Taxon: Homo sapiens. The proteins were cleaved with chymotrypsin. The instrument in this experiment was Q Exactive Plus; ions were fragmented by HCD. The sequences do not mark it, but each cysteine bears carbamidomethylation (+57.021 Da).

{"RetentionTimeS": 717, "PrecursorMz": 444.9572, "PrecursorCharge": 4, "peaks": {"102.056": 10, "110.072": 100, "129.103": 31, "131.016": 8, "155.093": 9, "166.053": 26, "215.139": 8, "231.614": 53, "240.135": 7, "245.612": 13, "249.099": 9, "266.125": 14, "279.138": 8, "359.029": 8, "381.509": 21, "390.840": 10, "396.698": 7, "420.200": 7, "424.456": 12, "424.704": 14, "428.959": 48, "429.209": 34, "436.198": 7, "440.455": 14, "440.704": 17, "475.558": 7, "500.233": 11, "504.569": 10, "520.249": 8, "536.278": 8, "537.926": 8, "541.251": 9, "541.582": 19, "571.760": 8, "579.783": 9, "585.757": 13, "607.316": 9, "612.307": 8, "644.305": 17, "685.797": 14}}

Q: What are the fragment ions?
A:
  102.056 imm E
  110.072 imm H
  166.053 y1
  215.139 y2-CH4SO
  245.612 b4 2+
  249.099 b2-NH3
  266.125 b2
  279.138 y2
  390.840 b9 3+
  428.959 parent-CH4SO 4+
  429.209 parent-CH4SO 4+ iso1
  440.455 parent-H2O 4+
  440.704 parent-NH3 4+
  475.558 y11 3+
  500.233 b12 3+
  504.569 y12 3+
  536.278 y4
  537.926 b13 3+
  579.783 y9 2+
  585.757 b9 2+
  607.316 y5
  612.307 y10-CH4SO 2+
  644.305 y10 2+
  685.797 b11 2+

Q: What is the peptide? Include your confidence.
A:
1. HQSHEEREHAEKLM(ox)	0.99

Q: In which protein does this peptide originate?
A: Ferritin heavy chain (FTH1, P02794), residues 58 to 71.

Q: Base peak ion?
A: The ion imm H accounts for m/z 110.072: the immonium ion of histidine.

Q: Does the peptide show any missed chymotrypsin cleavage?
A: 1 skipped, after L13.

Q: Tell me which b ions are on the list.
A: b2, b4, b9, b11, b12 and b13.